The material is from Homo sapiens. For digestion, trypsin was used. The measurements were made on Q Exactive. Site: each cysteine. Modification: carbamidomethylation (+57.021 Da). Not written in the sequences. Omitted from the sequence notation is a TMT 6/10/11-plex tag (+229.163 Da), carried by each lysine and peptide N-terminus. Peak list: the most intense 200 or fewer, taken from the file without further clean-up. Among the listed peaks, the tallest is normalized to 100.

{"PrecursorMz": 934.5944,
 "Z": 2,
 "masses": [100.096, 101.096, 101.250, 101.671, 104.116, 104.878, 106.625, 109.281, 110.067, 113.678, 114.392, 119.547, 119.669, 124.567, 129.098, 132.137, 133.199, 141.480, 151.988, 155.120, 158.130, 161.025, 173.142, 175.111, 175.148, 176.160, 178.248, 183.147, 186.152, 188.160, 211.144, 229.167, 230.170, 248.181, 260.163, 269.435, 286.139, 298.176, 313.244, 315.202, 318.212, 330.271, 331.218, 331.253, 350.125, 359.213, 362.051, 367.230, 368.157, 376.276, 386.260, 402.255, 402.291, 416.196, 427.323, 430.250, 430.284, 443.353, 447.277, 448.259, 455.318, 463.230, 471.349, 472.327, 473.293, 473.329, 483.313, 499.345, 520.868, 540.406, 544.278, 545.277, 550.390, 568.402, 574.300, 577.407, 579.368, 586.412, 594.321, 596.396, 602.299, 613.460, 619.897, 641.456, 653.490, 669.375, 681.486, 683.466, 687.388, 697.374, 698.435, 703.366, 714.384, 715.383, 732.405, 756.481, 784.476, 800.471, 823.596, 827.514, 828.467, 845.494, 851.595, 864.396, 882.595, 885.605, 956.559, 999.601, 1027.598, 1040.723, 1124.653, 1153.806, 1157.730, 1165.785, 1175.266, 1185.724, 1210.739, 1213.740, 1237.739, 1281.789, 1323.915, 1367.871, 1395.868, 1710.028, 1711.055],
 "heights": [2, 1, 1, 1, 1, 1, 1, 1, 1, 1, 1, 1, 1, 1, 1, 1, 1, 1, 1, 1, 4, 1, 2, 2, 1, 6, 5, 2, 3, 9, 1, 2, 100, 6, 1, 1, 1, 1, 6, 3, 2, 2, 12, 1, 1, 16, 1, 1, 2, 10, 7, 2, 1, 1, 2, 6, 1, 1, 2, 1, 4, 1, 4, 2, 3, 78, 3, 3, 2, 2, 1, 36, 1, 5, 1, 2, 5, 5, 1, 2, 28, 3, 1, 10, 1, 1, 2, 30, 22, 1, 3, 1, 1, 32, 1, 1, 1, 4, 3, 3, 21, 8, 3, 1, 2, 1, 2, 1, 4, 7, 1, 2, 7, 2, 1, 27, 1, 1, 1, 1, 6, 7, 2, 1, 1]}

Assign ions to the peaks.
376.276 is y1 | 473.329 is y2 | 586.412 is y3 | 683.466 is y4 | 1040.723 is y5 | 520.868 is y5++ | 1153.806 is y6 | 577.407 is y6++ | 1323.915 is y8 | 359.213 is b1 | 430.250 is b2 | 545.277 is b3 | 602.299 is b4 | 715.383 is b5 | 828.467 is b6 | 1185.724 is b7 | 1395.868 is b9 | 698.435 is b9++ | 455.318 is y2-H2O | 568.402 is y3-H2O | 697.374 is b5-H2O | 331.218 is a1 | 402.255 is a2 | 574.300 is a4 | 687.388 is a5 | 800.471 is a6 | 1157.730 is a7 | 1367.871 is a9 | 211.144 is internal-PL | 286.139 is internal-DGI | 443.353 is internal-LK-CO | 471.349 is internal-LK | 641.456 is internal-GILK | 681.486 is internal-ILKP | 230.170 is whole tag

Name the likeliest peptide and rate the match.
1. EADGILKPLPK | very strong